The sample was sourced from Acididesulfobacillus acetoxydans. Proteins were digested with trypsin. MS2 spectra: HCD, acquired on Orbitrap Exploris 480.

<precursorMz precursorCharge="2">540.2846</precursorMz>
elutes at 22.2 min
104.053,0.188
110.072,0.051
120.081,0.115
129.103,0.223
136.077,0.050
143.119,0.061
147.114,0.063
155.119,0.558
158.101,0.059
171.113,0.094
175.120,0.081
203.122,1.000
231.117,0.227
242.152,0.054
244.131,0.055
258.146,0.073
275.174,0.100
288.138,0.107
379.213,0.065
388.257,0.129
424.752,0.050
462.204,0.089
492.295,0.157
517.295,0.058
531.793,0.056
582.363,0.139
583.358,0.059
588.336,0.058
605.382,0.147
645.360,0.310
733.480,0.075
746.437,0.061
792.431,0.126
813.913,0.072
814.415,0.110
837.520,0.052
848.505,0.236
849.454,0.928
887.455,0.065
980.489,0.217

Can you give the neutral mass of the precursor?
1078.555 Da [(m/z − 1.00728) × 2].

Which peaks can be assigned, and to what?
147.114 -> y1 +K, 275.174 -> y2 +Q, 388.257 -> y3 +I, 517.295 -> y4 +E, 588.336 -> y5 +A, 645.360 -> y6 +G, 792.431 -> y7 +F, 849.454 -> y8 +G, 980.489 -> y9 +M, 231.117 -> b2 +VM, 288.138 -> b3 +G, 129.103 -> y1-H2O, 258.146 -> y2-NH3, 203.122 -> a2, 242.152 -> int. IQ, 104.053 -> imm M, 120.081 -> imm F

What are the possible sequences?
VMGFGAEIQK [0.99]
Probable co-eluting peptide: MVDKIIGFR (2+), giving 175.120 -> y1, 379.213 -> y3, 492.295 -> y4, 605.382 -> y5, 733.480 -> y6, 848.505 -> y7